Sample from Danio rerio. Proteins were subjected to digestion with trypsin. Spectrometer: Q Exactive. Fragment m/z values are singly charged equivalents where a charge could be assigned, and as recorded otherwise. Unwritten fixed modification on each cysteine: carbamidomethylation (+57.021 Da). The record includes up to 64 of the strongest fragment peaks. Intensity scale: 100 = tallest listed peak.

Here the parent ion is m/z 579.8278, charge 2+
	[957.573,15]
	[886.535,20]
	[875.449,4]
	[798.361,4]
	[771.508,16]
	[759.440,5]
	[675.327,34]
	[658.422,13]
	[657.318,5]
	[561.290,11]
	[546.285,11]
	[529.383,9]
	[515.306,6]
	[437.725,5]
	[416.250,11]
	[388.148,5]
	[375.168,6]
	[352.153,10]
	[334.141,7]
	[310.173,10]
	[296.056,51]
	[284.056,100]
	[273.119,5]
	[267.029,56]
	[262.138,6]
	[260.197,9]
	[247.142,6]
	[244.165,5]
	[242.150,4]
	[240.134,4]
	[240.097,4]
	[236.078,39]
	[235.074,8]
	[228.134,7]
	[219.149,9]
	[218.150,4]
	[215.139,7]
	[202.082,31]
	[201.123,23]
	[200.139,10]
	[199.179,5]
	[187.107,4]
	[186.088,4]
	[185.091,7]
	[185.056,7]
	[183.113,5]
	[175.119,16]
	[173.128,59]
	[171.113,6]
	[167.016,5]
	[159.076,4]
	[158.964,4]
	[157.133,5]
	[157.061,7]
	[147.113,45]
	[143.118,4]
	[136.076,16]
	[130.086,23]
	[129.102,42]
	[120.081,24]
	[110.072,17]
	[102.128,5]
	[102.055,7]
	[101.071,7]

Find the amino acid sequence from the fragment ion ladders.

Converting the precursor at m/z 579.8278 (2+) to neutral mass gives 1157.641 Da.

y ladder, starting at 19.018 for water plus a proton, read from the C-terminus:
y1 147.113: +128.095 = K
y2 260.197: +113.084 = L/I
y4 529.383: +269.186 = possibly L/I + R
y5 658.422: +129.039 = E
y6 771.508: +113.086 = L/I
y7 886.535: +115.027 = D
y8 957.573: +71.038 = A
From the last y ion to the whole peptide (MH+): 201.08 = possibly N + S

In the b series, reading runs from the N-terminus and begins at a proton (1.007):
b2 202.082: +201.075 = possibly N + S
b3 273.119: +71.037 = A
b4 388.148: +115.029 = D

So far the sequence reads (201.075 Da)ADLE(269.186 Da)LK, with masses in place of the unread parts. Read L as L or I.

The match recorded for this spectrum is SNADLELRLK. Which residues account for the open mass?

SN accounts for the 201.075 gap (calc. 201.075).
LR accounts for the 269.186 gap (calc. 269.185).
Its calculated mass is 1157.640 Da, and the precursor gives 1157.641.

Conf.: 99%
Ions assigned: 147.113 [y1], 260.197 [y2], 529.383 [y4], 658.422 [y5], 771.508 [y6], 886.535 [y7], 957.573 [y8], 202.082 [b2], 273.119 [b3], 388.148 [b4], 129.102 [y1-H2O], 130.086 [y1-NH3], 185.056 [b2-NH3], 102.055 [E immonium]